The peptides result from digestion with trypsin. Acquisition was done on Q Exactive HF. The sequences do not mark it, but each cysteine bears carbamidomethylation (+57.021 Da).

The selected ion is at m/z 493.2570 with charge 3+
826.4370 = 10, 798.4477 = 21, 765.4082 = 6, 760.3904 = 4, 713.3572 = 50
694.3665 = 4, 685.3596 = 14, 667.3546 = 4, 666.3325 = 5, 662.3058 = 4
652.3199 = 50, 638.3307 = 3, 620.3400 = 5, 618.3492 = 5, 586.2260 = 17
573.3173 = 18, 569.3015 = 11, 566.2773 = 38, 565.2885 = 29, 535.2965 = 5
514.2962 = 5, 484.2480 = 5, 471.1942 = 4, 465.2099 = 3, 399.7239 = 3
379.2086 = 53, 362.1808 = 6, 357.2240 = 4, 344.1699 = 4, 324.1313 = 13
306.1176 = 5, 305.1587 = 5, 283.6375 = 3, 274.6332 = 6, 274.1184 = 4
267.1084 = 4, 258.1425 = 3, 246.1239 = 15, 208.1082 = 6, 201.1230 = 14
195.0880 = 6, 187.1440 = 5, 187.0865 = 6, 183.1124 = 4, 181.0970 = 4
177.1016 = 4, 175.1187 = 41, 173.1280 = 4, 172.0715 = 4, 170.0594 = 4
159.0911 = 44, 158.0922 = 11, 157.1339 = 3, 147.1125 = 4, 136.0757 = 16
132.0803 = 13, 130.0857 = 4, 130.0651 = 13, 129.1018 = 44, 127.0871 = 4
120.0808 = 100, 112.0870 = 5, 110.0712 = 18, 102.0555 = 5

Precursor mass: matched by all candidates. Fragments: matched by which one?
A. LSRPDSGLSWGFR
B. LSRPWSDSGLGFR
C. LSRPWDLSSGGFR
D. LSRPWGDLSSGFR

Candidate A.

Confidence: 0.99
Fragment annotation: 112.0870 (imm R-NH3), 120.0808 (imm F), 158.0922 (y1-NH3), 159.0911 (imm W), 173.1280 (a2), 175.1187 (y1), 183.1124 (b2-H2O), 201.1230 (b2), 246.1239 (int(SW-CO)), 258.1425 (int(SGL)), 274.1184 (int(SW)), 274.6332 (y4-NH3++), 305.1587 (y2-NH3), 357.2240 (b3), 362.1808 (y3-NH3), 379.2086 (y3), 565.2885 (y4), 569.3015 (b5), 638.3307 (b6-H2O), 652.3199 (y5), 685.3596 (a7), 713.3572 (b7), 765.4082 (y6), 798.4477 (a8), 826.4370 (b8)